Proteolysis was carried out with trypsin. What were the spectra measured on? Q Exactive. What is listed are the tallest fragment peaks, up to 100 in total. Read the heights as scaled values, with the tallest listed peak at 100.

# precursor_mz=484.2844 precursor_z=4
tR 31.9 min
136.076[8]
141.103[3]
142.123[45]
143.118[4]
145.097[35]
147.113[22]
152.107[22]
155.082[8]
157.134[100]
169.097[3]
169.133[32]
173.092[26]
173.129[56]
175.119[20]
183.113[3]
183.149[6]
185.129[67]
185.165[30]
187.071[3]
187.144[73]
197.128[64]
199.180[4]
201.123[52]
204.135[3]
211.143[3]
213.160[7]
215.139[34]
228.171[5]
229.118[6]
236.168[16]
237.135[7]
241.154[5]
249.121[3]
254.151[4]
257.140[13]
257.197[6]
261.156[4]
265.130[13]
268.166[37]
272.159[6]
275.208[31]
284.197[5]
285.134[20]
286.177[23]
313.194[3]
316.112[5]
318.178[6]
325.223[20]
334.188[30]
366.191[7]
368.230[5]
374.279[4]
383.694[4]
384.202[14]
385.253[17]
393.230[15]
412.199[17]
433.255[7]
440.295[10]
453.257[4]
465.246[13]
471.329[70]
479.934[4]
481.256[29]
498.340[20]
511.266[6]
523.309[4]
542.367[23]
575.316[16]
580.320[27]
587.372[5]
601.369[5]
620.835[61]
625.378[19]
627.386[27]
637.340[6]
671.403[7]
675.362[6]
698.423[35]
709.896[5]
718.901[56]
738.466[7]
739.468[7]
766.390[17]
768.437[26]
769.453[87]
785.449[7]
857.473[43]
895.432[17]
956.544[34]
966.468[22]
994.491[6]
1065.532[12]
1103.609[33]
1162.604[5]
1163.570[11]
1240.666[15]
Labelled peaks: nothing assigned
Best match: none found
Neutral mass: 1933.108 Da